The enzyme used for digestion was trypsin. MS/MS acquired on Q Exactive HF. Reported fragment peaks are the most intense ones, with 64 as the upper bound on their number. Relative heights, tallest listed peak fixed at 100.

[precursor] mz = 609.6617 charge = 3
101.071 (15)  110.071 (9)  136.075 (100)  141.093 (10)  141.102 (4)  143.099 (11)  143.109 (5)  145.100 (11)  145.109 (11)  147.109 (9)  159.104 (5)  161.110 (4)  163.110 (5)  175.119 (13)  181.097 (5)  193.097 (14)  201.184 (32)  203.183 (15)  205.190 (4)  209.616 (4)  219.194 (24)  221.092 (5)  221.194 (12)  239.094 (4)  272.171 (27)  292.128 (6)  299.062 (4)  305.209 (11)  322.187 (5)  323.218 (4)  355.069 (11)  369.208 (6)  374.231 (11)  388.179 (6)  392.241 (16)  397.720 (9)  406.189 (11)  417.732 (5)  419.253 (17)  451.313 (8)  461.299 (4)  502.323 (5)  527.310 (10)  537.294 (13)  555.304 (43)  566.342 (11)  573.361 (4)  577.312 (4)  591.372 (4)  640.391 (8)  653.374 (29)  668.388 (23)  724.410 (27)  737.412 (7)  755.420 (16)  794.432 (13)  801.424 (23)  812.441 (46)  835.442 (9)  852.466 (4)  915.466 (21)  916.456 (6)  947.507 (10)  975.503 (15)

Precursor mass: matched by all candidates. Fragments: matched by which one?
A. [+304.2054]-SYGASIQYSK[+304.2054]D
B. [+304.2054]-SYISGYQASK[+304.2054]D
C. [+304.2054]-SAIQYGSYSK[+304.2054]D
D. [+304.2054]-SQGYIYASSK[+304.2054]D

Answer: B ([+304.2054]-SYISGYQASK[+304.2054]D). In terms of matched b and y ions, the counts are 4 for A, 10 for B, 3 for C and 3 for D.

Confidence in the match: confident, 99%
Explained peaks: Imm-Q = 101.071, Imm-Y = 136.075, internal GY-CO = 193.097, internal GY = 221.092, internal YQ = 292.128, whole tag = 305.209, b_1 = 392.241, y_5-H2O²⁺ = 417.732, a_2 = 527.310, b_2-H2O = 537.294, b_2 = 555.304, y_2 = 566.342, internal ASK[+304.2054]-H2O = 573.361, internal ASK[+304.2054] = 591.372, a_3 = 640.391, y_3 = 653.374, b_3 = 668.388, y_4 = 724.410, b_4-H2O = 737.412, b_4 = 755.420, b_5-H2O = 794.432, b_5 = 812.441, y_5-NH3 = 835.442, y_5 = 852.466, a_6 = 947.507, b_6 = 975.503